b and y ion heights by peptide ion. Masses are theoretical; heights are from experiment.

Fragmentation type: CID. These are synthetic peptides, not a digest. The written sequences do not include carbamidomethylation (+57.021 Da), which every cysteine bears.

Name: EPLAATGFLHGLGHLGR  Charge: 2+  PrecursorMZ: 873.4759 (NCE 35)
340.187	1	b3
345.224	7	y3
411.224	3	b4
423.738	1	y8^2+
480.280	1	y9^2+
482.261	14	b5
482.283	14	y4
519.274	1	b10^2+
539.305	35	y5
553.815	1	y10^2+
582.325	4	y11^2+
583.309	4	b6
604.327	14	b12^2+
640.330	3	b7
652.389	12	y6
668.368	20	y13^2+
701.367	1	b14^2+
703.886	34	y14^2+
709.410	100	y7
757.909	1	b15^2+
760.428	28	y15^2+
786.420	2	b16^2+
787.398	8	b8
846.469	83	y8
900.483	11	b9
959.553	36	y9
1037.542	35	b10
1094.563	6	b11
1106.622	17	y10
1163.643	45	y11
1207.647	16	b12
1264.668	42	b13
1264.691	42	y12
1335.728	17	y13
1401.727	4	b14
1406.765	6	y14
1514.811	8	b15
1519.849	2	y15
1571.833	4	b16

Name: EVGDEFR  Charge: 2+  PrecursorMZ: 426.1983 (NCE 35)
175.119	49	y1
229.118	12	b2
283.632	1	y4^2+
286.140	1	b3
312.143	46	y5^2+
322.187	100	y2
401.167	1	b4
451.230	91	y3
530.209	1	b5
566.257	11	y4
623.278	96	y5
677.278	1	b6
722.347	1	y6

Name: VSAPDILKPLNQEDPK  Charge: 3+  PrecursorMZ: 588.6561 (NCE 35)
180.100	1	y3^2+
187.108	3	b2
244.166	20	y2
258.145	1	b3
355.198	1	b4
359.193	2	y3
365.672	1	y6^2+
422.214	1	y7^2+
461.274	1	b9^2+
470.740	4	y8^2+
488.235	3	y4
534.788	10	y9^2+
574.837	6	b11^2+
583.309	2	b6
616.294	1	y5
638.867	2	b12^2+
647.872	5	y11^2+
696.393	3	b7
703.388	1	b13^2+
705.385	6	y12^2+
730.337	1	y6
753.912	100	y13^2+
760.901	52	b14^2+
789.430	61	y14^2+
824.488	6	b8
843.421	1	y7
921.540	1	b9
940.473	3	y8
1034.625	1	b10
1148.667	1	b11
1181.652	1	y10

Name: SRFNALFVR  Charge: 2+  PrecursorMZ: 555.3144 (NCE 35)
175.119	22	y1
244.140	13	b2
253.130	1	b4^2+
267.674	1	y4^2+
274.187	7	y2
345.190	2	b6^2+
360.214	1	y6^2+
391.209	5	b3
418.724	2	b7^2+
421.256	19	y3
468.259	2	b8^2+
505.252	6	b4
511.798	8	y8^2+
534.340	30	y4
576.289	8	b5
605.377	100	y5
689.373	27	b6
719.420	23	y6
836.441	39	b7
866.488	50	y7
935.510	40	b8

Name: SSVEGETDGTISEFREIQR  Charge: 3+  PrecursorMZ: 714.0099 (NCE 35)
273.156	1	y4^2+
274.140	2	b3
303.178	1	y2
351.206	1	y5^2+
403.182	7	b4
416.262	1	y3
460.204	1	b5
489.262	1	y7^2+
545.304	1	y4
589.246	4	b6
589.320	4	y9^2+
639.844	14	y10^2+
668.354	14	y11^2+
690.294	3	b7
701.405	2	y5
725.868	11	y12^2+
776.392	28	y13^2+
805.321	2	b8
840.913	15	y14^2+
848.474	1	y6
862.342	1	b9
869.424	100	y15^2+
919.426	1	b17^2+
933.945	78	y16^2+
963.390	1	b10
977.516	1	y7
983.479	18	y17^2+
1026.995	1	y18^2+
1064.548	1	y8
1076.474	1	b11
1163.506	1	b12
1177.632	1	y9
1278.680	1	y10
1335.702	1	y11
1866.883	1	y16

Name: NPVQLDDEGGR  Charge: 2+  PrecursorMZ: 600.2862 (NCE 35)
175.119	1	y1
212.103	10	b2
232.140	2	y2
267.119	1	y5^2+
289.162	14	y3
311.171	37	b3
381.175	1	y7^2+
418.204	25	y4
439.230	26	b4
445.204	5	y8^2+
494.738	16	y9^2+
533.231	15	y5
543.265	59	y10^2+
552.314	17	b5
648.258	61	y6
667.341	9	b6
761.342	84	y7
782.368	9	b7
889.401	100	y8
911.411	4	b8
968.432	1	b9
988.469	19	y9
1025.453	1	b10
1085.522	1	y10

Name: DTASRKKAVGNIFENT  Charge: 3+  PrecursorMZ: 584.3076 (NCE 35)
217.082	8	b2
234.108	5	y2
266.130	1	b5^2+
288.119	1	b3
330.177	1	b6^2+
363.151	1	y3
375.151	1	b4
394.225	5	b7^2+
429.743	2	b8^2+
479.277	9	b9^2+
507.788	2	b10^2+
510.219	3	y4
531.252	1	b5
621.352	29	b12^2+
623.304	1	y5
659.347	2	b6
688.886	1	y12^2+
694.886	41	b13^2+
732.402	2	y13^2+
737.346	3	y6
759.407	100	b14^2+
767.920	7	y14^2+
787.442	2	b7
794.368	4	y7
816.429	54	b15^2+
858.479	1	b8
893.436	1	y8
957.548	1	b9
964.473	1	y9
1014.569	1	b10
1092.568	1	y10
1241.696	1	b12